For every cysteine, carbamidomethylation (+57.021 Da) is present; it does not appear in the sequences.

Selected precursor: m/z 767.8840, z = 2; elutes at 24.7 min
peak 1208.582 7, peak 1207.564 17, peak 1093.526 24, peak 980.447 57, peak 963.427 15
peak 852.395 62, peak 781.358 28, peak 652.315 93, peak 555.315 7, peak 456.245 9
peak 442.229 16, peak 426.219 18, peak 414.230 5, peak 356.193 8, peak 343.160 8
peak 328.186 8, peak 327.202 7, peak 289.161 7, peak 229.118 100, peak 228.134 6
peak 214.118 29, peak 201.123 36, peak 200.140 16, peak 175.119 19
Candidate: VEVNLQAEPEHNR [very strong]
Formula: C64H103N21O23
Theoretical neutral mass: 1533.7536 Da
Precursor mass error: -0.1 ppm
Intensity explained: 91%
Bonds covered: 10 of 12
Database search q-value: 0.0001
Source protein: Cyclic pyranopterin monophosphate synthase (moaC, P0A740)
Species: Escherichia coli
Residues whose order the peaks leave open: V1-E2, P9-E10
Peak annotations:
- 175.119: y1
- 200.140: NL-CO internal
- 201.123: a2
- 214.118: VN internal
- 228.134: NL internal
- 229.118: b2
- 289.161: y2
- 327.202: VNL internal
- 328.186: b3
- 343.160: EVN internal
- 356.193: NLQ internal
- 426.219: y3
- 442.229: b4
- 456.245: EVNL internal
- 555.315: b5
- 652.315: y5
- 781.358: y6
- 852.395: y7
- 963.427: y8-NH3
- 980.447: y8

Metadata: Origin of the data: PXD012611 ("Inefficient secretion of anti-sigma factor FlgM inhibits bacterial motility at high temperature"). Sampled organism(s): Escherichia coli. Recorded for this sample: run type: fraction series; material: cells; pool: peptides of all growth temperatures (37°C and 42°C); extract: high pH reversed-phase peptide fraction. Digestion enzyme: trypsin. Measurements were performed with Q Exactive as the instrument.